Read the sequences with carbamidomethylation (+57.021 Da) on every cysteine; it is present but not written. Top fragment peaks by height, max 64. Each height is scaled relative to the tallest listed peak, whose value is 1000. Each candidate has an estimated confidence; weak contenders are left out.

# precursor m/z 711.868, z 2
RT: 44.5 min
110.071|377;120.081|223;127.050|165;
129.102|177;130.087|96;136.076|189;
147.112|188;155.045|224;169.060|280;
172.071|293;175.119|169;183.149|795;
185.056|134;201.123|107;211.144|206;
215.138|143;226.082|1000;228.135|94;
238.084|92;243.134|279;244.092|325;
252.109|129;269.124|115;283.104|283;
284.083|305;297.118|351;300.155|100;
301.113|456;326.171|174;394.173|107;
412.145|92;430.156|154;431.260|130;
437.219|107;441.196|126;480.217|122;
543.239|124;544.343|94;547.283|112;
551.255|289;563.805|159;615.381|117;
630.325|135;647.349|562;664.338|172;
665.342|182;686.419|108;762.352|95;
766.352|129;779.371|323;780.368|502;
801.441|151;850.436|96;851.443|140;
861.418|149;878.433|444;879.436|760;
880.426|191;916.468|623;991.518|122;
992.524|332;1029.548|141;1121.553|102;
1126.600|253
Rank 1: AN[-17.0265]GAPIDDAAINGIK
Reliability: 0.75
Measured neutral mass: 1421.721 Da
Assignments:
  147.112 y(1) +K
  431.260 y(4) +NGI
  544.343 y(5) +I
  615.381 y(6) +A
  686.419 y(7) +A
  801.441 y(8) +D
  916.468 y(9) +D
  1029.548 y(10) +I
  1126.600 y(11) +P
  563.805 y(11)++
  169.060 b(2) +AN[-17.0265]
  226.082 b(3) +G
  297.118 b(4) +A
  394.173 b(5) +P
  129.102 y(1)-H2O
  130.087 y(1)-NH3
  269.124 a(4)
  326.171 internal PID
  441.196 internal PIDD

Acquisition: Peptides were generated by digestion with trypsin. Mass spectrometer Q Exactive, fragmentation HCD.